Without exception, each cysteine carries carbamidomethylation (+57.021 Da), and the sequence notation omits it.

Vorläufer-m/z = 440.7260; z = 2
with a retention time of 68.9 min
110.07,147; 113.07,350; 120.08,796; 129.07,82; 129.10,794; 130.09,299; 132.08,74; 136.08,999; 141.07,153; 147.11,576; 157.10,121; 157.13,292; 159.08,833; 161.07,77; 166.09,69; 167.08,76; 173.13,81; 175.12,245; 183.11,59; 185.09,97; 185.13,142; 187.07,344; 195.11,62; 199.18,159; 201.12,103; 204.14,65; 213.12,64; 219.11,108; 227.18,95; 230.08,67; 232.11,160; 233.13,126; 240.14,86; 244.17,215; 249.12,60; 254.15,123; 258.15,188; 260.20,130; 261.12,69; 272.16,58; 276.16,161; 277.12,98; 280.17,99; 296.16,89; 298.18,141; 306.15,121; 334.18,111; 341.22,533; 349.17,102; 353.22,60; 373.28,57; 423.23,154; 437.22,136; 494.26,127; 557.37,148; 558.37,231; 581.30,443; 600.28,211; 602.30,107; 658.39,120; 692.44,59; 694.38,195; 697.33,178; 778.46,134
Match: DALSAFEK, secure
Formula: C39H61N9O14; Calculated mass: 879.4338 Da; Share of listed intensity explained: 41%; Source protein: Mdg1p (MDG1, A0A1D8PFV7)
Annotation:
120.08 F immonium
129.10 y1-18
130.09 y1-17
147.11 y1
159.08 a2
187.07 b2
258.15 y2-18
272.16 a3
276.16 y2
306.15 SAF internal
423.23 y3
494.26 y4
581.30 y5
694.38 y6

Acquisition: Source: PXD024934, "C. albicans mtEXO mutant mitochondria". The sample originates from Candida albicans. The digest was prepared with trypsin. Which instrument and fragmentation? LTQ Orbitrap Elite and HCD.